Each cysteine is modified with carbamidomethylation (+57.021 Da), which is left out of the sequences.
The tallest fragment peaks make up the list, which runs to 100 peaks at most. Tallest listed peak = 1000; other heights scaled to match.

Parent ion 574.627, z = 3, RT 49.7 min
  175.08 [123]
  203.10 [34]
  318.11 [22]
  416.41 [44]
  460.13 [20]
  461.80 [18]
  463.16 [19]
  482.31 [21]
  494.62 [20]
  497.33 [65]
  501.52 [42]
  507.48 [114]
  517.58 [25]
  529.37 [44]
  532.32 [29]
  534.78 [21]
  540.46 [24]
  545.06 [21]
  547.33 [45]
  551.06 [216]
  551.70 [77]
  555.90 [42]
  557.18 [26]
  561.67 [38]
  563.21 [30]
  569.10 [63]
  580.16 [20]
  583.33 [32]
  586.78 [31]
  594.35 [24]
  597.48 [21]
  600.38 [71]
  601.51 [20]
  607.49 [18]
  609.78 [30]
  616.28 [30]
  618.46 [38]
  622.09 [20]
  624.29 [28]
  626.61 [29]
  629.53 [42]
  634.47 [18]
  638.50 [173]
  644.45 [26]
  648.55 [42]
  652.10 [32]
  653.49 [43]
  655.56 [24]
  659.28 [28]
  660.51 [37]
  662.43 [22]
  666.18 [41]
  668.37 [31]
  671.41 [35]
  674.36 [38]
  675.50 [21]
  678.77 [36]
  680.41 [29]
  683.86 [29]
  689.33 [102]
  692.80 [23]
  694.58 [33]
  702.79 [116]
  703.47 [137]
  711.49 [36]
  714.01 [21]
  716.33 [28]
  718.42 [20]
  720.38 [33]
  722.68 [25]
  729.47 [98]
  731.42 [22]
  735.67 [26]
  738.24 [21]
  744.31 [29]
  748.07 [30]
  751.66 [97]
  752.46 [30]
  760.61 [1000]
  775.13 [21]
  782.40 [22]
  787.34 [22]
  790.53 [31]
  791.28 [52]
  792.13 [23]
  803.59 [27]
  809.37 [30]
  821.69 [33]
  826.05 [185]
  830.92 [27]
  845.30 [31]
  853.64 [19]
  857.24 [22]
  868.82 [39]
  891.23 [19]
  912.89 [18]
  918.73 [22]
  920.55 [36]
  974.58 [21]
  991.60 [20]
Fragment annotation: 529.37 [y4]; 600.38 [y5]; 729.47 [y6]; 991.60 [y8]; 638.50 [y10^2]; 702.79 [y11^2]; 760.61 [y12^2]; 507.48 [y12^3]; 826.05 [y13^2]; 551.06 [y13^3]; 203.10 [b2]; 318.11 [b3]; 731.42 [b6]; 711.49 [y6-H2O]; 751.66 [y12-H2O^2]; 175.08 [y1 or a2]; 601.51 [y5 iso1]
Candidate sequences: {"AMDEKRFDEAIQLR": "99%"}
Elemental formula: C73H120N22O24S
Theoretical neutral mass: 1720.8567 Da
Explained intensity: 47%
Taxon: Pogona vitticeps
Measured neutral mass: 1720.859 Da

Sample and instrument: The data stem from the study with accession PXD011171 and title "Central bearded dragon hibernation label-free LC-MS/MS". The sample was taken from Pogona vitticeps. Protein digestion was performed with trypsin. Instrument used: Orbitrap Fusion Lumos. Fragment masses are of low resolution, good to about 0.5 m/z.